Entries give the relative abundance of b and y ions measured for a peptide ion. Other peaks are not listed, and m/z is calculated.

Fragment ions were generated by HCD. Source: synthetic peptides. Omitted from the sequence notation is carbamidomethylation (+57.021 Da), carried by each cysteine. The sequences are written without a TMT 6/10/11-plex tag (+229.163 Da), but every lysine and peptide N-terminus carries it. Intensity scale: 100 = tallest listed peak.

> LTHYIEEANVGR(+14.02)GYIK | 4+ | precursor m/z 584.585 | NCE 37
291.184;74.0 [b3 2+]
343.254;13.0 [b1]
372.716;40.0 [b4 2+]
376.276;17.0 [y1]
429.258;8.0 [b5 2+]
444.302;49.0 [b2]
468.795;6.0 [y6 2+]
489.360;7.0 [y2]
493.779;9.0 [b6 2+]
518.329;5.0 [y7 2+]
558.300;5.0 [b7 2+]
575.351;12.0 [y8 2+]
581.361;100.0 [b3]
593.819;2.0 [b8 2+]
610.869;26.0 [y9 2+]
650.840;1.0 [b9 2+]
652.423;2.0 [y3]
675.391;26.0 [y10 2+]
709.445;11.0 [y4]
739.912;53.0 [y11 2+]
744.424;12.0 [b4]
796.454;23.0 [y12 2+]
857.508;1.0 [b5]
877.986;4.0 [y13 2+]

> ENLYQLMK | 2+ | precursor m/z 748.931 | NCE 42
359.213;71.0 [b1]
376.276;61.0 [y1]
473.256;100.0 [b2]
507.316;43.0 [y2]
586.340;62.0 [b3]
620.400;26.0 [y3]
748.459;17.0 [y4]
749.403;47.0 [b4]
877.462;38.0 [b5]
911.522;12.0 [y5]
990.546;12.0 [b6]
1024.606;3.0 [y6]
1121.586;4.0 [b7]
1138.649;2.0 [y7]

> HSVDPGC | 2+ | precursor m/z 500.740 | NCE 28
179.048;32.0 [y1]
236.070;15.0 [y2]
333.123;71.0 [y3]
334.682;18.0 [b4 2+]
367.229;7.0 [b1]
383.208;4.0 [b5 2+]
411.719;5.0 [b6 2+]
448.150;9.0 [y4]
454.261;7.0 [b2]
553.330;15.0 [b3]
668.357;100.0 [b4]
765.409;2.0 [b5]
822.431;20.0 [b6]

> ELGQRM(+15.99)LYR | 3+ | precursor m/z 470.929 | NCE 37
175.119;98.8 [y1]
338.182;45.2 [y2]
359.213;100.0 [b1]
407.243;63.1 [b5 2+]
451.266;50.0 [y3]
472.297;66.7 [b2]
480.760;15.5 [b6 2+]
526.787;6.0 [y8 2+]
529.318;72.6 [b3]
537.302;9.5 [b7 2+]
598.302;8.3 [y4]
618.834;7.1 [b8 2+]
657.377;35.7 [b4]
813.478;1.2 [b5]

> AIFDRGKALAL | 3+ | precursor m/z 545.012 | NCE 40
132.102;21.0 [y1]
203.139;26.0 [y2]
301.207;20.0 [b1]
387.260;9.0 [y4]
414.291;84.0 [b2]
416.748;17.0 [b5 2+]
479.324;100.0 [y7 2+]
561.360;32.0 [b3]
610.372;13.0 [y9 2+]
623.887;18.0 [b7 2+]
659.406;16.0 [b8 2+]
676.387;60.0 [b4]
715.948;8.0 [b9 2+]
801.540;22.0 [y6]
889.509;7.0 [b6]
1246.767;5.0 [b7]
1317.804;11.0 [b8]

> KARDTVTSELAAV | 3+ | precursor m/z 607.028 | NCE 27
118.086;14.1 [y1]
189.123;39.1 [y2]
260.160;4.7 [y3]
465.300;4.7 [b4 2+]
565.358;1.6 [b6 2+]
615.882;1.6 [b7 2+]
659.398;3.1 [b8 2+]
723.919;70.3 [b9 2+]
780.461;71.9 [b10 2+]
815.980;100.0 [b11 2+]
851.499;29.7 [b12 2+]

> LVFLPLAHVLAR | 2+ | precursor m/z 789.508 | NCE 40
175.119;38.0 [y1]
246.156;7.0 [y2]
343.254;100.0 [b1]
359.240;10.0 [y3]
442.323;74.0 [b2]
458.309;8.0 [y4]
560.858;16.0 [b8 2+]
589.391;70.0 [b3]
595.367;10.0 [y5]
610.392;5.0 [b9 2+]
666.405;8.0 [y6]
666.934;4.0 [b10 2+]
702.475;60.0 [b4]
779.489;5.0 [y7]
799.528;4.0 [b5]
876.541;60.0 [y8]
912.612;15.0 [b6]
983.649;30.0 [b7]
989.625;14.0 [y9]
1120.708;3.0 [b8]
1136.694;27.0 [y10]
1235.762;20.0 [y11]

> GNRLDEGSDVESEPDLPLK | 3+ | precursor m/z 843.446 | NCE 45
279.172;8.0 [b3 2+]
287.192;4.0 [b1]
293.710;5.0 [y3 2+]
335.714;1.0 [b4 2+]
376.276;73.0 [y1]
393.227;37.0 [b5 2+]
401.235;5.0 [b2]
457.748;6.0 [b6 2+]
486.259;3.0 [b7 2+]
489.360;29.0 [y2]
529.775;6.0 [b8 2+]
557.336;6.0 [b3]
586.413;81.0 [y3]
587.289;100.0 [b9 2+]
636.823;9.0 [b10 2+]
670.420;3.0 [b4]
699.497;17.0 [y4]
701.344;14.0 [b11 2+]
744.860;4.0 [b12 2+]
785.447;19.0 [b5]
809.381;2.0 [b13 2+]
814.524;4.0 [y5]
872.446;1.0 [y14 2+]
911.576;8.0 [y6]
914.489;4.0 [b6]
971.511;2.0 [b7]
1058.543;3.0 [b8]
1173.570;26.0 [b9]
1272.638;2.0 [b10]
1401.681;2.0 [b11]

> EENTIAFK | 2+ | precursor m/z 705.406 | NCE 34
359.213;64.0 [b1]
376.276;63.0 [y1]
488.255;54.0 [b2]
523.344;61.0 [y2]
594.381;84.0 [y3]
602.298;66.0 [b3]
703.346;100.0 [b4]
707.465;25.0 [y4]
808.513;17.0 [y5]
816.430;67.0 [b5]
887.467;63.0 [b6]
922.556;15.0 [y6]
1034.536;21.0 [b7]
1051.599;14.0 [y7]

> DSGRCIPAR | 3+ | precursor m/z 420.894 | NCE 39
172.108;14.0 [y3 2+]
175.119;100.0 [y1]
246.156;6.0 [y2]
323.180;25.0 [b4 2+]
343.209;85.0 [y3]
345.197;22.0 [b1]
403.195;22.0 [b5 2+]
415.227;7.0 [y7 2+]
432.229;9.0 [b2]
456.293;16.0 [y4]
458.743;69.0 [y8 2+]
459.737;34.0 [b6 2+]
489.251;13.0 [b3]
508.263;7.0 [b7 2+]
543.782;12.0 [b8 2+]
616.324;20.0 [y5]

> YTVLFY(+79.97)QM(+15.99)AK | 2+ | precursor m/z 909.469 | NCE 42
376.276;56.0 [y1]
393.234;74.0 [b1]
447.313;41.0 [y2]
494.281;100.0 [b2]
593.350;73.0 [b3]
594.348;15.0 [y3]
706.434;58.0 [b4]
722.407;1.0 [y4]
853.502;24.0 [b5]
1096.532;8.0 [b6]
1224.590;3.0 [b7]
1225.589;1.0 [y7]